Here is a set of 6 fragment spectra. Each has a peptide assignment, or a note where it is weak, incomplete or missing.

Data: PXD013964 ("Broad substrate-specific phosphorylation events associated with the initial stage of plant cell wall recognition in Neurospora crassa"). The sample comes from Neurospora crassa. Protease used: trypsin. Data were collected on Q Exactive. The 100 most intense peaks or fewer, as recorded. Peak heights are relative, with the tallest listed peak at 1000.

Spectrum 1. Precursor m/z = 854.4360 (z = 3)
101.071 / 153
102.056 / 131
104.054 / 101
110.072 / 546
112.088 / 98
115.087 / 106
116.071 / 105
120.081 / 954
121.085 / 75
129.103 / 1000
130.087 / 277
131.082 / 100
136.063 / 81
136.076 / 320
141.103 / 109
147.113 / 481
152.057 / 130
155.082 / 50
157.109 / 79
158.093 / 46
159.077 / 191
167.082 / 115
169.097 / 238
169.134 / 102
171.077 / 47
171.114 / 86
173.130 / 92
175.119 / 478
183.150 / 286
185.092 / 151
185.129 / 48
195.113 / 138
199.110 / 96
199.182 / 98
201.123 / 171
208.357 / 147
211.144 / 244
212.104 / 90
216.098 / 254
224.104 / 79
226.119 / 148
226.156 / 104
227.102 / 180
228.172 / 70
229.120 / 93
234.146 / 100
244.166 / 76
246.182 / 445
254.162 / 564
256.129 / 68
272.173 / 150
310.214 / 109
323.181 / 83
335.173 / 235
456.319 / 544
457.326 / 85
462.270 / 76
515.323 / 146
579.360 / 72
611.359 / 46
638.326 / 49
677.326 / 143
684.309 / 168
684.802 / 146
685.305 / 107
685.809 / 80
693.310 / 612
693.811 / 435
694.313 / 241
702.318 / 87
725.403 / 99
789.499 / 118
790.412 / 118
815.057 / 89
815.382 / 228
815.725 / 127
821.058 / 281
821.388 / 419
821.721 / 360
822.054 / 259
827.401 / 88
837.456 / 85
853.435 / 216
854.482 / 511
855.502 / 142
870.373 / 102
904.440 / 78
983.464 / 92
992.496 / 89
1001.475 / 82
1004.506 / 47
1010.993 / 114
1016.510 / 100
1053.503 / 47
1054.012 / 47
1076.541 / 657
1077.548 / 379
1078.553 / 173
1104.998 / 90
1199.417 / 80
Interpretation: SAGFKADLPEPES[Phospho]PKALATDPIVK
Posterior probability: 0.50
Other contenders: SAGFKADLPEPESPKALAT[Phospho]DPIVK (prob. 0.40)
Explained peaks for the first candidate:
y1-H2O 129.103
imm F 120.081
y4 456.319
y1 147.113
y2 246.182
y1-NH3 130.087
b3 216.098
b2 159.077
b7 677.326
imm E 102.056
b8 790.412
internal PIV 310.214
a2 131.082
b10 1016.510
y4 isotope 457.326
y16-H3PO4^2+ 837.456
imm F isotope 121.085
y2-H2O 228.172
b20^2+ 1053.503
b20-H3PO4^2+ 1004.506
b20^2+ isotope 1054.012
y12-H3PO4^2+ 611.359

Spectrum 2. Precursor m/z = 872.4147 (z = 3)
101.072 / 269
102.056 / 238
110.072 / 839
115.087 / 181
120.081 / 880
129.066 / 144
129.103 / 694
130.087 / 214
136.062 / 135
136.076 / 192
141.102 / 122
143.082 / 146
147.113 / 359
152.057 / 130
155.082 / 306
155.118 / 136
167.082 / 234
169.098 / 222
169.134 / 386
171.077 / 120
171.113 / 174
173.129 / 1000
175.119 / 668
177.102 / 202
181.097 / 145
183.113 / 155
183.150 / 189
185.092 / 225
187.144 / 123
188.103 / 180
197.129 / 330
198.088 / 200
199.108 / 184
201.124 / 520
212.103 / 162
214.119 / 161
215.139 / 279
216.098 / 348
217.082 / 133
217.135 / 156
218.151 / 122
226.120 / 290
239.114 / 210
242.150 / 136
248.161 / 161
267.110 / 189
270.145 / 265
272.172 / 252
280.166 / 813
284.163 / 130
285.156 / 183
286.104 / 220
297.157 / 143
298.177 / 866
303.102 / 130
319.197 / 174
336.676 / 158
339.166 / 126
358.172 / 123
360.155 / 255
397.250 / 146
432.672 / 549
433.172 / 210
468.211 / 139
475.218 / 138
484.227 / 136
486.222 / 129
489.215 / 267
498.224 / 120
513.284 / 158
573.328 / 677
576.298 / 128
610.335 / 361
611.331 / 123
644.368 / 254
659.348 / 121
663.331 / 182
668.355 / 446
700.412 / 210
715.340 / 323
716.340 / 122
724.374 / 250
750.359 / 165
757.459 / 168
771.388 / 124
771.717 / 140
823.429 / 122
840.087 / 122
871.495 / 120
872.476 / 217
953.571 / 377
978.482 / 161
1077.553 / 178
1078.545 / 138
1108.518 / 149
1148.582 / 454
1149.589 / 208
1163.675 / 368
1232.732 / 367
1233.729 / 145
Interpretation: DRRDSAT[Phospho]LIPFDPNNVNPGPPSR
Posterior probability: 0.55
Other contenders: DRRDS[Phospho]ATLIPFDPNNVNPGPPSR (prob. 0.35)
Explained peaks for the first candidate:
imm F 120.081
y1 175.119
b7-H2O^2+ 432.672
y11 1148.582
y6 610.335
b8-H2O^2+ 489.215
y7 724.374
b7-H2O^2+ isotope 433.172
y11 isotope 1149.589
y5 513.284
b9 1108.518
y6-NH3^2+ 297.157
y8 823.429
b8^2+ 498.224

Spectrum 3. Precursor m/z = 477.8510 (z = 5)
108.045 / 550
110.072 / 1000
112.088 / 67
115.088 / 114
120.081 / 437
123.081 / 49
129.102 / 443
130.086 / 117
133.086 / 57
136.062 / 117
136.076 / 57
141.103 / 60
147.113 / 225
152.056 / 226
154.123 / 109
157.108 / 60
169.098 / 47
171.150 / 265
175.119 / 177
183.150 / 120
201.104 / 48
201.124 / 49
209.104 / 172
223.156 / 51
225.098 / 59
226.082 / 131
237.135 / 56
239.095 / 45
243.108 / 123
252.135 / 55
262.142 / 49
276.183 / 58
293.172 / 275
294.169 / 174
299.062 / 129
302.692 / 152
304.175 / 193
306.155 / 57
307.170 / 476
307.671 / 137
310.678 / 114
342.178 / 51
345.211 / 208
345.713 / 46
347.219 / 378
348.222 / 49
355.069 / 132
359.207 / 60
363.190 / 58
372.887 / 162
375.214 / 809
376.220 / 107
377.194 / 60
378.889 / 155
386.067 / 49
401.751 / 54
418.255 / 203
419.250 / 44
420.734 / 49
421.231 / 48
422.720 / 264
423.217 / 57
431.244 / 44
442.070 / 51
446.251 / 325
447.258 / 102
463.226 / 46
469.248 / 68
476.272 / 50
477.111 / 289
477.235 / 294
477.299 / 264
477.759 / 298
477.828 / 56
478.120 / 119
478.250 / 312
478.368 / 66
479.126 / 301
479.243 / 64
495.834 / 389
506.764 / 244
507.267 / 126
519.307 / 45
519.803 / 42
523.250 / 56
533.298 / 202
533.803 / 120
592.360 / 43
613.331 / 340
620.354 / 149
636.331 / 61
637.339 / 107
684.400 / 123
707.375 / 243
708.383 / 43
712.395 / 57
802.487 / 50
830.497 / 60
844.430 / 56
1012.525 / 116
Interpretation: RFAAPSRPLS[Phospho]PLPAHALFNDK
Posterior probability: 0.70
Other contenders: RFAAPS[Phospho]RPLSPLPAHALFNDK (prob. 0.25)
Explained peaks for the first candidate:
imm H 110.072
b3 375.214
y1-H2O 129.102
imm F 120.081
a3 347.219
b4 446.251
y7^2+ 422.720
y9^2+ 506.764
y6 707.375
y1 147.113
a4 418.255
b10-H3PO4^2+ 533.298
b2 304.175
y9^2+ isotope 507.267
b10-H3PO4^2+ isotope 533.803
y1-NH3 130.086
y9 1012.525
b3 isotope 376.220
b4 isotope 447.258
imm R-NH3 112.088
y5 636.331
internal PAHA 377.194
a2 276.183
internal PAH 306.155
y4 523.250
y7 844.430
y2 262.142
a3 isotope 348.222
y6 isotope 708.383

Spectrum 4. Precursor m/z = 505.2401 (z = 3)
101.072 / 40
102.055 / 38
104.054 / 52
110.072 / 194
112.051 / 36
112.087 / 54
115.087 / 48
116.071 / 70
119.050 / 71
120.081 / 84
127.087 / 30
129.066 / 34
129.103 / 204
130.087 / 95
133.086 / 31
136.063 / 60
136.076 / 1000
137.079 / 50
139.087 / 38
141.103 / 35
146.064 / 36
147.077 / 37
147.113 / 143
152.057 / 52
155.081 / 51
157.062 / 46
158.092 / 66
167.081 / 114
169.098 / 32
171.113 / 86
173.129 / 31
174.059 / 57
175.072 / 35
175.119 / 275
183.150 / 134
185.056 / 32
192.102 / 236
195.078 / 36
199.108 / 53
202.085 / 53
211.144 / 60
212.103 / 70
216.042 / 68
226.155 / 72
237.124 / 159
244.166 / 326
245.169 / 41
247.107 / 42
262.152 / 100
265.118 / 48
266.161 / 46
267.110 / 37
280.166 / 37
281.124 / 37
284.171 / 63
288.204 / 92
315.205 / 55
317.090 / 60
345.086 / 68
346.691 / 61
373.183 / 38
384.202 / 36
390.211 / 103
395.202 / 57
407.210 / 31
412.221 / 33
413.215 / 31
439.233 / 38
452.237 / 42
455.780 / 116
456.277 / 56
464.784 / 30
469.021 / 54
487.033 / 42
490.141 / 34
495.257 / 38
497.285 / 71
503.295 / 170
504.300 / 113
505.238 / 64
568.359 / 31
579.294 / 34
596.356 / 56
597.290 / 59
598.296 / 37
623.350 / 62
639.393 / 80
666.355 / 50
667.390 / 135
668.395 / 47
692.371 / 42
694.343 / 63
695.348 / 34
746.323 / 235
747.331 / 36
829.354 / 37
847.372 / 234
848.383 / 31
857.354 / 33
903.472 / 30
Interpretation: TPLSNPNS[Phospho]PIEHK
Posterior probability: 0.90
Modified residues: phosphorylation on S8; Formula: C62H101N18O24P; Intensity explained: 17%; Residues the ladder does not order: T1-P2, L3-S8, P9-I10
Explained peaks:
y1-H2O 129.103
imm H 110.072
y1 147.113
y1-NH3 130.087
a2 171.113
prec^3+ 505.238
y2 284.171
y5 623.350
y6-H3PO4^2+ 346.691
y3-H2O 395.202
b2 199.108
y2-H2O 266.161
y8-H3PO4^2+ 452.237
y6-H3PO4 692.371
imm E 102.055
b5-H2O 495.257
y3 413.215
y8-H3PO4 903.472

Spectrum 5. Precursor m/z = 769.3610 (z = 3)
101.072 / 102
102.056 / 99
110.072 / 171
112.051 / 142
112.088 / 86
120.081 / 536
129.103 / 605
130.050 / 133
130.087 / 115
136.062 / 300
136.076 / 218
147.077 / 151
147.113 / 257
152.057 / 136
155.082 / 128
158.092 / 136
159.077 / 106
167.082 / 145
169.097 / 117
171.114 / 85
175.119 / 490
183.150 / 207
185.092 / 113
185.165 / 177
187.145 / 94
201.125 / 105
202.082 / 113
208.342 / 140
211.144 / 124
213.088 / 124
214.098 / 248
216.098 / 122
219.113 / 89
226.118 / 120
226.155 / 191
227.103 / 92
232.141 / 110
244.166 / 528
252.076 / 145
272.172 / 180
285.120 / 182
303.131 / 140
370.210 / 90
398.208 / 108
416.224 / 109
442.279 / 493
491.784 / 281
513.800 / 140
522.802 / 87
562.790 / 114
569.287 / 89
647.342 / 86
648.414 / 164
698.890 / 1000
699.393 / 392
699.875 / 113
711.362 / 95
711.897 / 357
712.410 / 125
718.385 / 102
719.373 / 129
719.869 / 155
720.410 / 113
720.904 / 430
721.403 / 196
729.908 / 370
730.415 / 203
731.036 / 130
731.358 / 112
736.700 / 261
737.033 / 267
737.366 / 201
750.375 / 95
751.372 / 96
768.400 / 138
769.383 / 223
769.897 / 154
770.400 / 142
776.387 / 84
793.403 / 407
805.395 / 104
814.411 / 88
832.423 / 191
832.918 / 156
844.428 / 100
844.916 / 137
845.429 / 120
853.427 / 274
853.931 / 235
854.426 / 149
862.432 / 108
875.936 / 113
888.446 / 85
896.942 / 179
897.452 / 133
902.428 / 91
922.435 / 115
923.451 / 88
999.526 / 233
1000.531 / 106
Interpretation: SGGTLSPGNGS[Phospho]PASSRPGSRPGSR
Posterior probability: 0.40
Other contenders: SGGTLSPGNGSPASSRPGS[Phospho]RPGSR (prob. 0.15); SGGTLSPGNGSPASSRPGSRPGS[Phospho]R (prob. 0.10); SGGTLSPGNGSPASS[Phospho]RPGSRPGSR (prob. 0.10)
Explained peaks for the first candidate:
y1 175.119
y18-H3PO4^2+ 853.427
prec-H3PO4^3+ isotope 737.033
prec-H3PO4^3+ 736.700
y18-H3PO4^2+ isotope 853.931
prec-H3PO4^3+ 2nd isotope 737.366
b4-H2O 285.120
b20-H3PO4^2+ 896.942
y15-H3PO4^2+ isotope 719.869
y18-H3PO4^2+ 2nd isotope 854.426
b4 303.131
y1-NH3 158.092
y15-H3PO4^2+ 719.373
b3 202.082
y4 416.224
b5-H2O 398.208
y18^2+ 902.428
imm R-NH3 112.088
y13-H2O^2+ 647.342
y16-H3PO4^2+ 776.387

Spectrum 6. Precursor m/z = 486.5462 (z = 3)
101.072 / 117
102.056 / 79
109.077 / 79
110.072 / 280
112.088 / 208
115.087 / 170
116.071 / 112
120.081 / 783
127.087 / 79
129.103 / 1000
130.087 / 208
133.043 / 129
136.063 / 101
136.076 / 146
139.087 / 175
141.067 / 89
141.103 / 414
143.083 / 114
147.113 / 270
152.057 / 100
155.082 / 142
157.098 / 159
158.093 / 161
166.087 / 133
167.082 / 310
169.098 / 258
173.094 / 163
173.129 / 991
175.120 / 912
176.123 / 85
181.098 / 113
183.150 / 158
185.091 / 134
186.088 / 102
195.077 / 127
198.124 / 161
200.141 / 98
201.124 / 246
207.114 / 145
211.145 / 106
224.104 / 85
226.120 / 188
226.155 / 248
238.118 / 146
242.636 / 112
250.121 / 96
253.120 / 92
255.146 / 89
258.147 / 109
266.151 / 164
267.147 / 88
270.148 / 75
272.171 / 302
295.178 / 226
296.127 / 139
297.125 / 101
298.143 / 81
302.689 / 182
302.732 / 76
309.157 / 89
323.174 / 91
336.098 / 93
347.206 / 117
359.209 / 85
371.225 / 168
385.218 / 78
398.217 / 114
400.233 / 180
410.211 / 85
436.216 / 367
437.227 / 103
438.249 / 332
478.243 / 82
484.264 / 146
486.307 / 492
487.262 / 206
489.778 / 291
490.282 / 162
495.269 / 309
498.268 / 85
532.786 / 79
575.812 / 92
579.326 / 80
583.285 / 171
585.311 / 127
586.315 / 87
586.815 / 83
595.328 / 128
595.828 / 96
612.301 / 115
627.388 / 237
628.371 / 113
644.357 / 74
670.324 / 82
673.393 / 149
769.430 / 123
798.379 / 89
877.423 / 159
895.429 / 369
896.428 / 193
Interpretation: S[Phospho]KS[Phospho]PEALTHATR
Posterior probability: 0.90
Modified residues: phosphorylation on S1 and phosphorylation on S3; Formula: C54H94N18O25P2; Intensity explained: 16%; Residues the ladder does not order: S1-S3, P4-E5, A6-L7, A10-T11
Explained peaks:
y1 175.120
imm H 110.072
imm R-NH3 112.088
b2-H3PO4 198.124
y1-NH3 158.093
y4 484.264
y5 585.311
y7 769.430
y3 347.206
y4^2+ 242.636
b5-H2O^2+ 336.098
y5 isotope 586.315
y1 isotope 176.123
y9^2+ 498.268
y10-H3PO4^2+ 532.786
imm E 102.056
y7^2+ 385.218